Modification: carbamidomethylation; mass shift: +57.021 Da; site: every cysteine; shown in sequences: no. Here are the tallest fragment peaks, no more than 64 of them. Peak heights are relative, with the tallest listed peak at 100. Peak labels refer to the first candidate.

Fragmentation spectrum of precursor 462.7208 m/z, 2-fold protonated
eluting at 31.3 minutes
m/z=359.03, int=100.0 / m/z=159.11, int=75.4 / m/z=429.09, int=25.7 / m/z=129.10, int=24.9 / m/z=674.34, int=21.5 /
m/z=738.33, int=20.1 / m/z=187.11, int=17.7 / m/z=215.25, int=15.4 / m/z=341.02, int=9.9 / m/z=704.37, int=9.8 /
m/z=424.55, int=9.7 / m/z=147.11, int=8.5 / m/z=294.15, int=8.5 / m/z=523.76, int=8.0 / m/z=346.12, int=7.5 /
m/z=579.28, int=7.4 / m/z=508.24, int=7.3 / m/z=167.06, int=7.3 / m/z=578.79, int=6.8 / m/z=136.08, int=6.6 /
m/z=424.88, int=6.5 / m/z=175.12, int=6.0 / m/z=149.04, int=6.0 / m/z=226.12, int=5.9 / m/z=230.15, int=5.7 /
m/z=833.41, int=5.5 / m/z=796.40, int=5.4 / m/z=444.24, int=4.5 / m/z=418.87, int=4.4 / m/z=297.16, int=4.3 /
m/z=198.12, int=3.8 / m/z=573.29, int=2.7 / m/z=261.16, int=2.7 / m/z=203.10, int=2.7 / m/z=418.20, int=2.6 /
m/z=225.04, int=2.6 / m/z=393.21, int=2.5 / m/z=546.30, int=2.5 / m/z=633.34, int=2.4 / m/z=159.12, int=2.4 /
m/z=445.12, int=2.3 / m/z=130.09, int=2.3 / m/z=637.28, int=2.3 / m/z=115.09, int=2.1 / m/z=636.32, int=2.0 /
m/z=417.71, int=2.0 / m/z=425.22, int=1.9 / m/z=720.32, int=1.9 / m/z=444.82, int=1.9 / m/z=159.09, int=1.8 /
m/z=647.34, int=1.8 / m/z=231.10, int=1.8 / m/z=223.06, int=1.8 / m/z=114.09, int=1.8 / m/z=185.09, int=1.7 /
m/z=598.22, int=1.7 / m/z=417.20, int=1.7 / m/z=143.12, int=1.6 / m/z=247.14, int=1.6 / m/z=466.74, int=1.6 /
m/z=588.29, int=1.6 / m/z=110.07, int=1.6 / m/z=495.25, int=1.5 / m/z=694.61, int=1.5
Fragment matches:
mz,ion
159.11,a2
129.10,y1-H2O
674.34,y6-CH4SO
738.33,y6
187.11,b2
147.11,y1
294.15,y2
346.12,TED internal
508.24,y4
230.15,y2-CH4SO
444.24,y4-CH4SO
573.29,y5-CH4SO
393.21,y3
130.09,y1-NH3
637.28,y5
720.32,y6-H2O
417.20,b4
Leading candidate: SVTEDVM(ox)K
Estimated confidence: high, 99%
PTMs: oxidation on M7
Formula: C37H65N9O16S
Theoretical neutral mass: 923.4270 Da
Matched intensity: 41%
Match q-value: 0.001
Neutral mass: 923.427 Da

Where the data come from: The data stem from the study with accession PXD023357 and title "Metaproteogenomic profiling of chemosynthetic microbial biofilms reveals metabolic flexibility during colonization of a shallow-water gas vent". Enzymatic digestion was performed using trypsin.